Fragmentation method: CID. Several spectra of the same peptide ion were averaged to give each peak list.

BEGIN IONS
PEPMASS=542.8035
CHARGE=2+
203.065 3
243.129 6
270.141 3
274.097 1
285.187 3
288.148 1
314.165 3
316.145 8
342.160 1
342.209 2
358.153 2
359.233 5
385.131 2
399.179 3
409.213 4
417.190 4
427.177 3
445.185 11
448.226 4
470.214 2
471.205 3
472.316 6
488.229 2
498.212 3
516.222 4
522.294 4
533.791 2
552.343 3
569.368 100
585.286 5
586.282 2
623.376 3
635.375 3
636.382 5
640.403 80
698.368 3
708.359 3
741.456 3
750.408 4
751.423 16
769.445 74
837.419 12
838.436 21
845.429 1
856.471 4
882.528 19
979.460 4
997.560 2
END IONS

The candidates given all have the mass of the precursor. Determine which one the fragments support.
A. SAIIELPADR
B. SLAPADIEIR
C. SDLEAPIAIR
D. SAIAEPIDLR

(C)
Looking at matched b and y ions, we get 1 for A, 1 for B, 12 for C and 1 for D.

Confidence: almost certain
Fragment ions: 203.065 [b2]; 243.129 [LE internal]; 285.187 [y5^2+]; 288.148 [a3]; 314.165 [LEA internal]; 316.145 [b3]; 342.209 [y3-NH3]; 358.153 [DLE internal]; 359.233 [y3]; 417.190 [a4]; 427.177 [b4-H2O]; 445.185 [b4]; 472.316 [y4]; 488.229 [a5]; 498.212 [b5-H2O]; 516.222 [b5]; 533.791 [p-H2O^2+]; 552.343 [y5-NH3]; 569.368 [y5]; 623.376 [y6-NH3]; 640.403 [y6]; 769.445 [y7]; 882.528 [y8]; 997.560 [y9]